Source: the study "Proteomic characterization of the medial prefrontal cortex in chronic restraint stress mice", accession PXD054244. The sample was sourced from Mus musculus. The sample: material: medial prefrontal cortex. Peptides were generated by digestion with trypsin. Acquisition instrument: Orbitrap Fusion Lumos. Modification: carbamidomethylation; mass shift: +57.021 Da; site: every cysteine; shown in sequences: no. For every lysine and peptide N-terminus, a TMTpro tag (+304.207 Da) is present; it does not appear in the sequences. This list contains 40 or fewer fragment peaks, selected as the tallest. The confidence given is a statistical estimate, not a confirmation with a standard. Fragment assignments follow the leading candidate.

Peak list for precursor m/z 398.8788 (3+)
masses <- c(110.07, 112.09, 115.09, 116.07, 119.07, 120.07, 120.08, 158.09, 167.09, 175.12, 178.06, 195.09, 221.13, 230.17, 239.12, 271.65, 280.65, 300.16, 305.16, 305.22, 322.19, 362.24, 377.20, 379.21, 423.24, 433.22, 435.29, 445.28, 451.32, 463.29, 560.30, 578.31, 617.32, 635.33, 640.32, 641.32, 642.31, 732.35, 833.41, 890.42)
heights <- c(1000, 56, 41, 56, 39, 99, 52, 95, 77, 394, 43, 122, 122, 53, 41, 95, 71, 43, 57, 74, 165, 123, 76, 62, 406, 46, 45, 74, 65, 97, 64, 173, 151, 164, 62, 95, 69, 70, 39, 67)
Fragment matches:
m/z 110.07: imm. H
m/z 423.24: y3
m/z 175.12: y1
m/z 578.31: b3
m/z 322.19: y2
m/z 635.33: b4
m/z 617.32: y5
m/z 362.24: b1
m/z 195.09: internal GH
m/z 463.29: b2
m/z 158.09: y1-NH3
m/z 271.65: y4-H2O^2
m/z 167.09: internal GH-CO
m/z 305.22: whole tag
m/z 445.28: b2-H2O
m/z 280.65: y4^2
m/z 732.35: y6
m/z 560.30: y4
m/z 305.16: y2-NH3
m/z 112.09: imm. R-NH3
m/z 120.08: imm. F
m/z 435.29: a2
m/z 300.16: y5-H2O^2
m/z 239.12: internal HT
Assignment: GTDGHTFR
Confidence: high, 99%
Explained intensity: 78%
Cleavages seen: 7 of 7
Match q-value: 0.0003
Source protein: Ectonucleoside triphosphate diphosphohydrolase 5 (Entpd5, Q9WUZ9)
Residues: 261-268
Organism: Mus musculus
Measured neutral mass: 1193.615 Da